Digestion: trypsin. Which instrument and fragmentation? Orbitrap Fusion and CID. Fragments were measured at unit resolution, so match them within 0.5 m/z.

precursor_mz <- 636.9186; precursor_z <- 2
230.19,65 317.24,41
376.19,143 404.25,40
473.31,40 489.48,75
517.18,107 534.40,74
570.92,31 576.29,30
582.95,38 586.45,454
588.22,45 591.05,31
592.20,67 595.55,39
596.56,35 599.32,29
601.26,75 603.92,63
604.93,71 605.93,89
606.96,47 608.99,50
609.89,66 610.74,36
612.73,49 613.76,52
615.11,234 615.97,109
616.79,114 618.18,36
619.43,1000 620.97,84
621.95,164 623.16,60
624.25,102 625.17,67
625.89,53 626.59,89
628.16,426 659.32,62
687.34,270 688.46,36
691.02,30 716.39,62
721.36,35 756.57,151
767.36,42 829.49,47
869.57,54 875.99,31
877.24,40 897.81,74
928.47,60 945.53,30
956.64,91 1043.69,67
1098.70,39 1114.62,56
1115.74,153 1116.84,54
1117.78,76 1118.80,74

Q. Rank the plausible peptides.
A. {"(+229.16)-SSLK(+42.01)PIK(+229.16)": "99%"}

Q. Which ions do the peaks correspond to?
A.
  586.45 y3
  756.57 y4
  956.64 y6
  317.24 b1
  404.25 b2
  517.18 b3
  687.34 b4
  376.19 y1 or a2
  628.16 precursor-H2O(2+)
  688.46 b4 isotope